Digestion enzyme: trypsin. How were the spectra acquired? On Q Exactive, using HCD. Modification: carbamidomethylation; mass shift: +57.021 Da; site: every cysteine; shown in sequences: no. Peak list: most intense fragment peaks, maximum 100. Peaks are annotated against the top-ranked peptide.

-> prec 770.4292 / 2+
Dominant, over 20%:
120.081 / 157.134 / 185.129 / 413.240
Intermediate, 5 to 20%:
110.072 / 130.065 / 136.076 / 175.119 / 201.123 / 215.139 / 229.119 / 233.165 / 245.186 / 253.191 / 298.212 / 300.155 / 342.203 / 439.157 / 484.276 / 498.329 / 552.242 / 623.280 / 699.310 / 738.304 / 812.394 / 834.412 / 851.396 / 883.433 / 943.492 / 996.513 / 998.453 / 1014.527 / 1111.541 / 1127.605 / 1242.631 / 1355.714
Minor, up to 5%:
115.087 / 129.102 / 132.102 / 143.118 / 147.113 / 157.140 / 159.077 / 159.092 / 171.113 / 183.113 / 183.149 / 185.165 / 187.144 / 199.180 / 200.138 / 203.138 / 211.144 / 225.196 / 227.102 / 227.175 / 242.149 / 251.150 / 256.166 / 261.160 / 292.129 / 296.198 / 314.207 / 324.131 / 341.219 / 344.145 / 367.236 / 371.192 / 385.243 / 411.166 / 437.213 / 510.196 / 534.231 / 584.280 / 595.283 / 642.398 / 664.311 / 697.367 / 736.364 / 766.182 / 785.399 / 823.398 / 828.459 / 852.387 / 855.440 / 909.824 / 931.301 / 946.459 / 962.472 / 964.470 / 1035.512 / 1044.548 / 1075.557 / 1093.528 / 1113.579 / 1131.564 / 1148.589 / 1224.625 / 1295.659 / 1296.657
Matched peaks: y1 132.102 | y2 245.186 | y5 642.398 | y7 828.459 | y8 943.492 | y9 1014.527 | y10 1127.605 | y11 1242.631 | y12 1355.714 | b2 185.129 | b3 298.212 | b4 413.240 | b10 1035.512 | b11 1148.589 | b12 1295.659 | y2-H2O 227.175 | y9-H2O 996.513 | y11-H2O 1224.625 | a2 157.134 | a4 385.243 | int(LD-CO) 201.123 | int(LD) 229.119 | int(LF-CO) 233.165 | int(HL) 251.150 | int(LF) 261.160 | int(DLA) 300.155 | int(GEH) 324.131 | int(ILD) 342.203 | int(GEHL) 437.213 | int(DGEH) 439.157 | imm. H 110.072 | imm. F 120.081 | b12 M+1 1296.657
Best hit: AILDLADGEHLFIL, probability 99%
Theoretical neutral mass: 1538.8344 Da
Error: +6.1 ppm
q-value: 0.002
Protein: Aminotransferase (COPRO5265_1194, B5Y9Q5)
Taxon: Coprothermobacter proteolyticus
Neutral mass: 1538.844 Da
Cleavage: one end was not made by the enzyme
Residues whose order the peaks leave open: A1-I2, G8-E9